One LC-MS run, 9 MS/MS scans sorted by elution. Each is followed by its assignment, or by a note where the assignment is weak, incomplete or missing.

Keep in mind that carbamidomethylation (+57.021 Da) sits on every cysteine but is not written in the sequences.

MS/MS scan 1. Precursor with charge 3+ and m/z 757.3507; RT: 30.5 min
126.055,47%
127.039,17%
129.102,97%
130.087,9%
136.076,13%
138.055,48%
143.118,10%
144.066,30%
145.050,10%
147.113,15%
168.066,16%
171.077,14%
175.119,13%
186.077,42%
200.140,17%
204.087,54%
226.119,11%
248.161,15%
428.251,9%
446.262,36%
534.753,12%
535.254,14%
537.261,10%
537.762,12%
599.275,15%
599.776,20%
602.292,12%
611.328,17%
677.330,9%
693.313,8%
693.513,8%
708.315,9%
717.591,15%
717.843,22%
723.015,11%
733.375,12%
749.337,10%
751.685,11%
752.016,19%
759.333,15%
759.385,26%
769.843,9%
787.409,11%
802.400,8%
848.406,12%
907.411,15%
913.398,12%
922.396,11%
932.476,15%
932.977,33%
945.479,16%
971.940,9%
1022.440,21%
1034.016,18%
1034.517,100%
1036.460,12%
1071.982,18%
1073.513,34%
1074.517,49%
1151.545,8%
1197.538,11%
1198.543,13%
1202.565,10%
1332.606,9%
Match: KAEVSAESHEEPQDTGEPTTK
Confidence: 99%
Next best: nothing close
Elemental formula: C93H148N26O40; Precursor error: -1.9 ppm; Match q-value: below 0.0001; Observed mass: 2269.030 Da
Peak labels: {"y1-H2O": 129.102, "y1-NH3": 130.087, "y1": 147.113, "b2": 200.140, "y2": 248.161, "b4": 428.251, "y4": 446.262, "b10(2+)": 534.753, "b10(2+) iso1": 535.254, "y10(2+)": 537.261, "y10(2+) iso1": 537.762, "b11(2+)": 599.275, "b11(2+) iso1": 599.776, "y7": 733.375, "p-NH3(3+)": 751.685, "p-NH3(3+) iso1": 752.016, "y14-NH3(2+)": 769.843, "b8": 802.400, "y8": 848.406, "y17-NH3(2+)": 913.398, "y10": 1073.513, "b11": 1197.538, "b11 iso1": 1198.543, "y11": 1202.565}

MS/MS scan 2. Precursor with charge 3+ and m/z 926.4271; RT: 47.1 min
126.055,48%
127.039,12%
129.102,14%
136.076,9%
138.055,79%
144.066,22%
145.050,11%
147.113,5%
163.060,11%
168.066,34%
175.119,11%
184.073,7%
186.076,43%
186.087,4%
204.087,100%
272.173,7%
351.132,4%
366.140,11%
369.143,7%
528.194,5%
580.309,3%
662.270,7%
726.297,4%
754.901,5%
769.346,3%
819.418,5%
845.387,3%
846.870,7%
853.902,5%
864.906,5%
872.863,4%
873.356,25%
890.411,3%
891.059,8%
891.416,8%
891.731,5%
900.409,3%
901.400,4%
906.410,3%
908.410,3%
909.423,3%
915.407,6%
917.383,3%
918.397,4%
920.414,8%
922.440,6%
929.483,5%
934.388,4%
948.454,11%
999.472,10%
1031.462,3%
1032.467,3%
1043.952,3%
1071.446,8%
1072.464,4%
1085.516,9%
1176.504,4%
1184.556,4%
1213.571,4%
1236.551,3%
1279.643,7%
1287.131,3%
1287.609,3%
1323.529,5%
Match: FRDEEQEHHDAGLQHGAEQAPGYR
Confidence: 90%
Next best: nothing close
Elemental formula: C117H169N39O41; Precursor error: +9.2 ppm; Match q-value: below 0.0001; Observed mass: 2776.259 Da
Peak labels: {"immonium Y": 136.076, "y1": 175.119, "b10(2+)": 662.270, "b12(2+)": 726.297, "y16-NH3(2+)": 845.387, "b14(2+)": 846.870, "y16(2+)": 853.902, "b15(2+)": 915.407, "p-H2O(3+)": 920.414, "y17(2+)": 922.440, "b7": 934.388, "y9": 948.454, "b18(2+)": 1043.952, "b8": 1071.446, "y10": 1085.516, "y11": 1213.571, "b10": 1323.529}

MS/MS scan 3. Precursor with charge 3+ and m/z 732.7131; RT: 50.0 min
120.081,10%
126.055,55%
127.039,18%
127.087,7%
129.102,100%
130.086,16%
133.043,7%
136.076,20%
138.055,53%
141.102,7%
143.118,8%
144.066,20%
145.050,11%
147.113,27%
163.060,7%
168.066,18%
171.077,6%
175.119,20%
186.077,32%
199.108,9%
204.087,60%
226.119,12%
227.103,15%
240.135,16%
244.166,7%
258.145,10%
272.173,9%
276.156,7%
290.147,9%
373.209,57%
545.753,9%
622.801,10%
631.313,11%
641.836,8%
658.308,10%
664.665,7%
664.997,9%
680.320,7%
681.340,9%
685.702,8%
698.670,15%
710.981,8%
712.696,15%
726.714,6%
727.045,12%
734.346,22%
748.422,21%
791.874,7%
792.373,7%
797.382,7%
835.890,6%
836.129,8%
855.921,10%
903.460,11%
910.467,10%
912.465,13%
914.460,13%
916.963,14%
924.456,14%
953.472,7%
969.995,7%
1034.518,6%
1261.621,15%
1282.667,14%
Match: KEGLDDQKPQVDNDKIPEK
Confidence: 99%
Next best: nothing close
Elemental formula: C93H154N26O35; Precursor error: +4.8 ppm; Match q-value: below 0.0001; Observed mass: 2195.117 Da
Peak labels: {"y1-H2O": 129.102, "y1-NH3": 130.086, "y1": 147.113, "b2-H2O": 240.135, "b2": 258.145, "y2": 276.156, "y3": 373.209, "y11(2+)": 641.836, "b6": 658.308, "p-H2O(3+)": 726.714, "p-H2O(3+) iso1": 727.045, "b14(2+)": 791.874, "b14(2+) iso1": 792.373, "b15(2+)": 855.921, "b16-H2O(2+)": 903.460, "b16(2+)": 912.465, "b8": 914.460, "y17(2+)": 969.995, "y18(2+)": 1034.518, "y11": 1282.667}

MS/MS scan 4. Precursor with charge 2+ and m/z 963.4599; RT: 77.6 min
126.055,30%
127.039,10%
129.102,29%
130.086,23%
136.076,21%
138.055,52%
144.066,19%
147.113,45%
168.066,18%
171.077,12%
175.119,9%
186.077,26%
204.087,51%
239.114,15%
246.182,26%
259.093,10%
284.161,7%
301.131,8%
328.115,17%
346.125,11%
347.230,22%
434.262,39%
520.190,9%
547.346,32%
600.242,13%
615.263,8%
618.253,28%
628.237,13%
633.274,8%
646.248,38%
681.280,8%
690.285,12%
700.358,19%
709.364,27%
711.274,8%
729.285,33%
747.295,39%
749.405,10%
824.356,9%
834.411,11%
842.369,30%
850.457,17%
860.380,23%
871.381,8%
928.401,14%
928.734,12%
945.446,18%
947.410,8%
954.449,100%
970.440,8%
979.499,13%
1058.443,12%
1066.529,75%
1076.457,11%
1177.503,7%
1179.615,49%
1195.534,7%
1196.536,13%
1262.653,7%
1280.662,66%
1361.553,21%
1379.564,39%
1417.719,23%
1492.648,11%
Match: EESYHTISETSDISTVK
Confidence: 99%
Next best: nothing close
Elemental formula: C81H128N20O34; Precursor error: +7.8 ppm; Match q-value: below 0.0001; Observed mass: 1924.905 Da
Peak labels: {"y1-H2O": 129.102, "y1-NH3": 130.086, "immonium Y": 136.076, "y1": 147.113, "internal HT": 239.114, "y2": 246.182, "b2": 259.093, "internal YH": 301.131, "b3-H2O": 328.115, "b3": 346.125, "y3": 347.230, "y4": 434.262, "y5": 547.346, "a5": 618.253, "b5-H2O": 628.237, "b5": 646.248, "b12-H2O(2+)": 681.280, "b12(2+)": 690.285, "y13-H2O(2+)": 700.358, "y13(2+)": 709.364, "b6-H2O": 729.285, "b6": 747.295, "y7": 749.405, "y15(2+)": 834.411, "b7-H2O": 842.369, "y8": 850.457, "b7": 860.380, "b8": 947.410, "p-H2O(2+)": 954.449, "y9": 979.499, "b9-H2O": 1058.443, "y10": 1066.529, "b9": 1076.457, "b10": 1177.503, "y11": 1179.615, "y12-H2O": 1262.653, "y12": 1280.662, "b12-H2O": 1361.553, "b12": 1379.564, "y13": 1417.719, "b13": 1492.648}

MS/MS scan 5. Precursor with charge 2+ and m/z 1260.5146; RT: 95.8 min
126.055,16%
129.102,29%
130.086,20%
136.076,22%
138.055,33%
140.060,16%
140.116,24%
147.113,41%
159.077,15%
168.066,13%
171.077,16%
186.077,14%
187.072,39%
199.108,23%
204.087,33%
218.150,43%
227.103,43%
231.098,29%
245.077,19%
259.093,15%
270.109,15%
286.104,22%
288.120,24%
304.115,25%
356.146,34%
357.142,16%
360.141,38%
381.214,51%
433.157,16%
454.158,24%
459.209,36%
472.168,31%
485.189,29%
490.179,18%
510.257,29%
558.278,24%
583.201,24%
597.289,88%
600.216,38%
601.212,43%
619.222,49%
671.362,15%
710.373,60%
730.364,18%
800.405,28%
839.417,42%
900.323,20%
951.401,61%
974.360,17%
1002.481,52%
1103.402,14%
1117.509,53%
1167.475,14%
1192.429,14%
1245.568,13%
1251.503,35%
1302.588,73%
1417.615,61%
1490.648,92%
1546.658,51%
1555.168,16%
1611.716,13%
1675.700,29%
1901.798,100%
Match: GETSDEPEEEDGQDYELSEYAK
Confidence: 99%
Next best: nothing close
Elemental formula: C104H150N24O49; Precursor error: +6.5 ppm; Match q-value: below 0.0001; Observed mass: 2519.015 Da
Peak labels: {"y1-H2O": 129.102, "y1-NH3": 130.086, "immonium Y": 136.076, "y1": 147.113, "a2": 159.077, "b2": 187.072, "internal EP-CO": 199.108, "y2": 218.150, "internal EP": 227.103, "internal ET": 231.098, "internal DE": 245.077, "internal EE": 259.093, "b3-H2O": 270.109, "internal TSD-H2O": 286.104, "b3": 288.120, "internal TSD": 304.115, "internal EPE": 356.146, "b4-H2O": 357.142, "y3": 381.214, "internal ETSD": 433.157, "internal ELSE": 459.209, "b5-H2O": 472.168, "internal EPEE": 485.189, "b5": 490.179, "y4": 510.257, "y5": 597.289, "internal PEEED": 600.216, "b6-H2O": 601.212, "b6": 619.222, "y6": 710.373, "y7": 839.417, "y16(2+)": 951.401, "b9": 974.360, "y8": 1002.481, "b10": 1103.402, "y9": 1117.509, "y20(2+)": 1167.475, "y10": 1245.568, "p-H2O(2+)": 1251.503, "y11": 1302.588, "y12": 1417.615, "y13": 1546.658, "y14": 1675.700, "y16": 1901.798}

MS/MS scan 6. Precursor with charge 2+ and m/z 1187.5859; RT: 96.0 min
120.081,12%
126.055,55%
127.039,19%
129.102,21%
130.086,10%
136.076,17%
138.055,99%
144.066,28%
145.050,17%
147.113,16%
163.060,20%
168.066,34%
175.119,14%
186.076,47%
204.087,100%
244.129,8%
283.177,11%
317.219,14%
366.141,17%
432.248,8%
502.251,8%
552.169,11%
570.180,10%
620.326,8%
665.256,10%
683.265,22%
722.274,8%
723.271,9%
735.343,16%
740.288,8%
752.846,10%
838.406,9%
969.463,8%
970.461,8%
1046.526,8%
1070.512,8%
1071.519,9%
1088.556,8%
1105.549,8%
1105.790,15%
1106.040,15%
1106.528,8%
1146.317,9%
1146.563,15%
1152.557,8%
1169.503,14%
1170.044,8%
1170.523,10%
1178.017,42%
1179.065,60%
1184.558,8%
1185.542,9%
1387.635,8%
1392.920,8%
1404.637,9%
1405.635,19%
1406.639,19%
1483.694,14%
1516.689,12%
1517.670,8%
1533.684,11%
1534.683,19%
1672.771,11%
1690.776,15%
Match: QTTFVNSLHEEHIQQSNSFK
Confidence: 60%
Next best: anything else, 40%
Observed mass: 2373.157 Da
Peak labels: {"immonium F": 120.081, "y1-H2O": 129.102, "y1-NH3": 130.086, "y1": 147.113, "y7": 838.406, "y9-NH3": 1071.519, "y9": 1088.556, "p-NH3(2+)": 1179.065, "b12-H2O": 1405.635, "b12-NH3": 1406.639, "y12": 1483.694}

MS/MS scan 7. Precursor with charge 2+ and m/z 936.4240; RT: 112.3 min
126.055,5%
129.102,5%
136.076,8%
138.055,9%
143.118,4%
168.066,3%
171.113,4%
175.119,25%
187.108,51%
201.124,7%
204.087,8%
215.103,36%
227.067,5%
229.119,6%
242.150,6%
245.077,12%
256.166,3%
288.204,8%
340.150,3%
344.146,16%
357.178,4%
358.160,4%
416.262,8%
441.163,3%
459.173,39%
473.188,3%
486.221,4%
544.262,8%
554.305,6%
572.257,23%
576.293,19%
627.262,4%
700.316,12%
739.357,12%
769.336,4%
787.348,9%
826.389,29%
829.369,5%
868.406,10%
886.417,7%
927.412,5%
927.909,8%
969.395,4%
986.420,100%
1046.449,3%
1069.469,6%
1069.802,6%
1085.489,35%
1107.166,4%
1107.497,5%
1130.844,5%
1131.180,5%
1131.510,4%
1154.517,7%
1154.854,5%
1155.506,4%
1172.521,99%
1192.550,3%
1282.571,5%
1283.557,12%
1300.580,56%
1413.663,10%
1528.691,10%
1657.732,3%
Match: DVEDLQSVCSYCQLR
Confidence: 99%
Next best: nothing close
Elemental formula: C76H122N22O29S2; Precursor error: +7.7 ppm; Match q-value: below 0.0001; Observed mass: 1870.833 Da
Peak labels: {"immonium Y": 136.076, "y1": 175.119, "a2": 187.108, "internal VE-CO": 201.124, "b2": 215.103, "internal ED-H2O": 227.067, "internal VE": 229.119, "internal LQ": 242.150, "internal ED": 245.077, "y2": 288.204, "internal EDL-H2O": 340.150, "b3": 344.146, "internal DLQ": 357.178, "internal EDL": 358.160, "y3": 416.262, "b4-H2O": 441.163, "b4": 459.173, "internal EDLQ": 486.221, "a5": 544.262, "b5": 572.257, "y4": 576.293, "b6": 700.316, "y5": 739.357, "b7-H2O": 769.336, "b7": 787.348, "y6": 826.389, "y13(2+)": 829.369, "b8-H2O": 868.406, "b8": 886.417, "p-H2O(2+)": 927.412, "p-NH3(2+)": 927.909, "y7-NH3": 969.395, "y7": 986.420, "b9": 1046.449, "y8": 1085.489, "y9-H2O": 1154.517, "y9": 1172.521, "y10-H2O": 1282.571, "y10-NH3": 1283.557, "y10": 1300.580, "y11": 1413.663, "y12": 1528.691, "y13": 1657.732}

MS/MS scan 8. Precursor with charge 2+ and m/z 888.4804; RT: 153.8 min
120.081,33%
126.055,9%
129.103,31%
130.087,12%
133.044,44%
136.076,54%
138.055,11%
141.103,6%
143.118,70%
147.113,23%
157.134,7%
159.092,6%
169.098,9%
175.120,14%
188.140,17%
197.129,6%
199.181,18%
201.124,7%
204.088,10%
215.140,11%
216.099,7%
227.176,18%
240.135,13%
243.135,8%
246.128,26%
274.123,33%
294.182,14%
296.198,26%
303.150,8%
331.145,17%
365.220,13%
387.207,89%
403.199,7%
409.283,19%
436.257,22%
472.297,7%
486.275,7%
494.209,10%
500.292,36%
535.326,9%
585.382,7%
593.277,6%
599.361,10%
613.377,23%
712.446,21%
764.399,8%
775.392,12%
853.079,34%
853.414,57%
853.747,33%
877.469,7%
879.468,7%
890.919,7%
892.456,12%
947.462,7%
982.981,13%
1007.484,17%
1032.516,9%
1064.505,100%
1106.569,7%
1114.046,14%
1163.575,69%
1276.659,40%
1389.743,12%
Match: LLCIIVGDQNDVAAFK
Confidence: 99%
Next best: nothing close
Elemental formula: C79H130N20O24S; Precursor error: +9.8 ppm; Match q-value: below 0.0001; Observed mass: 1774.946 Da
Peak labels: {"immonium F": 120.081, "y1-H2O": 129.103, "y1-NH3": 130.087, "immonium C(cam)": 133.044, "y1": 147.113, "a2": 199.181, "b2": 227.176, "internal LC-CO": 246.128, "internal LC": 274.123, "y2": 294.182, "y3": 365.220, "b3": 387.207, "y4": 436.257, "a4": 472.297, "internal CIIV": 486.275, "b4": 500.292, "y5": 535.326, "a5": 585.382, "b5": 613.377, "b6": 712.446, "y7": 764.399, "y14(2+)": 775.392, "p-H2O(2+)": 879.468, "y8": 892.456, "y9": 1007.484, "y10": 1064.505, "y11": 1163.575, "y12": 1276.659, "y13": 1389.743}

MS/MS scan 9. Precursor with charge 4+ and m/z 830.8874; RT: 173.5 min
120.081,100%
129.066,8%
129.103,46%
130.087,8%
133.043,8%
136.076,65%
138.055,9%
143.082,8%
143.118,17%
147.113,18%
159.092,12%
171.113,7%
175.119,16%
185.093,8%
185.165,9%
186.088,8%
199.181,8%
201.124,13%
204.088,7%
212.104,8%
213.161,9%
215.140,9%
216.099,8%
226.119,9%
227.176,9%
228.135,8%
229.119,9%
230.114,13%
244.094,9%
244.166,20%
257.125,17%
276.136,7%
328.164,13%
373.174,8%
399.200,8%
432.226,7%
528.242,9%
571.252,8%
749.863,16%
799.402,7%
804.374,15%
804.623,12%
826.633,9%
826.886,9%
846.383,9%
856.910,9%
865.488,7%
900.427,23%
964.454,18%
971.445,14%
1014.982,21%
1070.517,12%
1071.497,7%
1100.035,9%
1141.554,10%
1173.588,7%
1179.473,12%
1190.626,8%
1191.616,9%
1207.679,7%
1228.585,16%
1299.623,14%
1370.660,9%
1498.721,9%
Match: AANAAEACDTFGLTQSDVGAAASAVCEHLGMPK
Confidence: 99%
Next best: nothing close
Elemental formula: C137H218N40O50S3; Precursor error: +8.9 ppm; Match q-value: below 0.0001; Observed mass: 3319.520 Da
Peak labels: {"immonium F": 120.081, "internal GA": 129.066, "y1-H2O": 129.103, "y1-NH3": 130.087, "immonium C(cam)": 133.043, "b2": 143.082, "internal GL-CO": 143.118, "y1": 147.113, "internal GL": 171.113, "internal AN": 186.088, "internal TQ-H2O": 212.104, "internal LT": 215.140, "internal QS": 216.099, "internal VGA": 228.135, "internal TQ": 230.114, "y2": 244.166, "b3": 257.125, "b4": 328.164, "b5": 399.200, "y4": 432.226, "b6": 528.242, "y15(2+)": 749.863, "y16(2+)": 799.402, "p-NH3(4+)": 826.633, "p-NH3(4+) iso1": 826.886, "y17(2+)": 856.910, "y18(2+)": 900.427, "y19(2+)": 964.454, "y8": 971.445, "y20(2+)": 1014.982, "y9": 1070.517, "y22(2+)": 1100.035, "y10": 1141.554, "b12": 1179.473, "y11": 1228.585, "y12": 1299.623, "y13": 1370.660, "y15": 1498.721}

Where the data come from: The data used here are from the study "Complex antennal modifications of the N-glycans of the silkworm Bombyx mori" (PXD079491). The sample is from Bombyx mori. Experimental condition: extract: HILIC glycopeptide enrichment, trypsin in-solution digest. Digestion protease: trypsin. The instrument in this experiment was Q Exactive HF; ions were fragmented by HCD.